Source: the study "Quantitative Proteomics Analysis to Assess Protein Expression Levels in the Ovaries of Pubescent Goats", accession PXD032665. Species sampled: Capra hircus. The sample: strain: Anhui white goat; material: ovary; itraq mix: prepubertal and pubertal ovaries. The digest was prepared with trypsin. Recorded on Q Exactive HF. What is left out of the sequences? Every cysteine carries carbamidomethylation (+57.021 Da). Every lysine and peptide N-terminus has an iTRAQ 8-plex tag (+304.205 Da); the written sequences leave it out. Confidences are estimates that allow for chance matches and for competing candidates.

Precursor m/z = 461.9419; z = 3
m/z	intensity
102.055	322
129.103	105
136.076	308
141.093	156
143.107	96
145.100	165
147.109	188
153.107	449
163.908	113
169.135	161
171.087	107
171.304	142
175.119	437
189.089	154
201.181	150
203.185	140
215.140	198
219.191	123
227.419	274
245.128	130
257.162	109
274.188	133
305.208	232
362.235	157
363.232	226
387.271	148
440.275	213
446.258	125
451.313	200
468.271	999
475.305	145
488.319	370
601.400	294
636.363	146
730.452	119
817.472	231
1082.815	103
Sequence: YVSELTLVR [99%]
Mods: only the fixed ones | Mass error: -2.7 ppm | Cleavages seen: 8 of 8 | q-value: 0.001 | Protein match: Platelet-derived growth factor receptor beta (PDGFRB, A0A8C2NBM8) | Residues: 376-384 | Observed mass: 1382.804 Da | Order not shown by the fragments: none
Fragment assignments: 468.27 b1 | 175.12 y1 | 488.32 y4 | 102.06 Imm-E | 136.08 Imm-Y | 601.40 y5 | 817.47 y7 | 440.28 a1 | 215.14 internal-LT | 387.27 y3 | 636.36 b3-H2O | 274.19 y2 | 730.45 y6 | 257.16 y2-NH3